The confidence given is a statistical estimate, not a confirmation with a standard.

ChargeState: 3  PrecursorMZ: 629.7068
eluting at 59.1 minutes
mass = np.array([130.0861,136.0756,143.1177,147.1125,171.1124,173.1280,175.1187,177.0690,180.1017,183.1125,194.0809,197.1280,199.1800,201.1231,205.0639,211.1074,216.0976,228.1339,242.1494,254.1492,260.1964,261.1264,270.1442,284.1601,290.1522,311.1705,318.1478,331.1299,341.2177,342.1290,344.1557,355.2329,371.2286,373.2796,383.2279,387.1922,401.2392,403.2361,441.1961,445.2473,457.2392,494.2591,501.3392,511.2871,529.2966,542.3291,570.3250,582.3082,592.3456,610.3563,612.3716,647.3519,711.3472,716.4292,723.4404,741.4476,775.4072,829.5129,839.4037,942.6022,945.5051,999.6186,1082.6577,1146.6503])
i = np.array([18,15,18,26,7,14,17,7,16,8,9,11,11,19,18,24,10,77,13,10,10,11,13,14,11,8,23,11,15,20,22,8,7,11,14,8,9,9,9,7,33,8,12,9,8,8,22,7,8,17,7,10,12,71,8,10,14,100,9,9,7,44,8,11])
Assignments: {"147.1125": "y1+ +K", "260.1964": "y2+ +I", "373.2796": "y3+ +L", "501.3392": "y4+ +Q", "716.4292": "y6+ +SQ", "829.5129": "y7+ +I", "942.6022": "y8+ +I", "999.6186": "y9+ +G", "1146.6503": "y10+ +M[Oxidation]", "228.1339": "b2+ +VQ", "341.2177": "b3+ +L", "529.2966": "b5+ +ST", "741.4476": "b7+ +VL", "945.5051": "b9+ +M[Oxidation]G", "130.0861": "y1-NH3+", "612.3716": "y5-NH3+", "1082.6577": "y10-CH4SO+", "211.1074": "b2-NH3+", "511.2871": "b5-H2O+", "610.3563": "b6-H2O+", "723.4404": "b7-H2O+", "143.1177": "internal-GI-CO", "171.1124": "internal-GI", "173.1280": "internal-LS-CO", "177.0690": "internal-M[Oxidation]G-CO", "183.1125": "internal-LS-H2O", "201.1231": "internal-LS", "205.0639": "internal-M[Oxidation]G", "216.0976": "internal-SQ", "242.1494": "internal-QL", "261.1264": "internal-LM[Oxidation]", "318.1478": "internal-LM[Oxidation]G", "344.1557": "internal-SQQ", "355.2329": "internal-QLI", "371.2286": "internal-GIIS", "401.2392": "internal-LSTV", "457.2392": "internal-ISQQ"}
Peptide: VQLSTVLM[Oxidation]GIISQQLIK
Conf.: 0.99
Mass error: +4.0 ppm; Explained intensity: 70%; Cleavages seen: 12 of 16; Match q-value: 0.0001; Source protein: Twitching motility protein (Cthe_1106, A3DEF9); Location: 254-270; Organism: Acetivibrio thermocellus

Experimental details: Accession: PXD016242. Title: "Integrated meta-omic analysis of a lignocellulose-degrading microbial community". Sample conditions: organism: SEM1b microbial consortium (Ruminiclostridium thermocellum, Coprothermobacter proteolyticus, Methanothermobacter thermautotrophicus and others); material: cells from culture; medium: spruce cellulose medium; time: 13 h. Digestion: trypsin. Acquisition details: instrument Q Exactive, fragmentation HCD.